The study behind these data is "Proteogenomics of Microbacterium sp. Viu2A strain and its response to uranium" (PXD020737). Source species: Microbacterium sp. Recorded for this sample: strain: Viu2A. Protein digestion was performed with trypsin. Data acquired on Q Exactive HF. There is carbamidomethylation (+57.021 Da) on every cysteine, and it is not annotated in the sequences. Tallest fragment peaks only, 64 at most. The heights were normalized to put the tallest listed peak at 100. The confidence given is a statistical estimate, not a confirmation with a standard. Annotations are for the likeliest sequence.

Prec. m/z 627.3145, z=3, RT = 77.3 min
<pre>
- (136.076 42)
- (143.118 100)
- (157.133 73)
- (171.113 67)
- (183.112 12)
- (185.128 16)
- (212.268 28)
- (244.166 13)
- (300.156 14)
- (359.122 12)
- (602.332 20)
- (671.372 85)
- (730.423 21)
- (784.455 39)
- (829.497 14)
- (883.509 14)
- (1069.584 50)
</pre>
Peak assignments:
y(2)+ +PK: 244.166
y(5)+ +PFN: 602.332
y(6)+ +K: 730.423
y(7)+ +V: 829.497
b(2)+ +GL: 171.113
b(3)+ +E: 300.156
a(2)+: 143.118
internal GADD: 359.122
Imm-Y: 136.076
ID: GLEVGADDYMVKPFNPK
Estimated probability: 90%
Chemical formula: C85H130N20O26S
Matched intensity: 49%
Residues whose order the peaks leave open: G1-L2, V4-M10, P13-N15, P16-K17